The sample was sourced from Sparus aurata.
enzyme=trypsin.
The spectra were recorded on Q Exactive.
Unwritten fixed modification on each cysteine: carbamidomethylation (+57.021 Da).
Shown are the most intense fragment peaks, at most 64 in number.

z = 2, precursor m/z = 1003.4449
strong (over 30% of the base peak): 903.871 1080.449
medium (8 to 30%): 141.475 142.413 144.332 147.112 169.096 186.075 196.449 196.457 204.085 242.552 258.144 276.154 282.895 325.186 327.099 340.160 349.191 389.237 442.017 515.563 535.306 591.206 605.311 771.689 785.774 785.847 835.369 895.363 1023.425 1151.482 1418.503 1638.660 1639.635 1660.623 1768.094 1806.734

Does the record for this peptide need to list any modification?
Negative.

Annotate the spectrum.
147.112,y1
276.154,y2
389.237,y3
605.311,y5
835.369,y7
1023.425,y9
1080.449,y10
1151.482,y11
1638.660,y16
1806.734,y18
903.871,y18++
258.144,y2-H2O
895.363,y18-NH3++
169.096,int(PA)
340.160,int(PAGN)

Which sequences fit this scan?
- AKPAGNSNDAGGMDDTDLEK (confident, 99%)

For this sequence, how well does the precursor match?
The m/z should be 1003.4420 in theory, so the error is +2.9 ppm.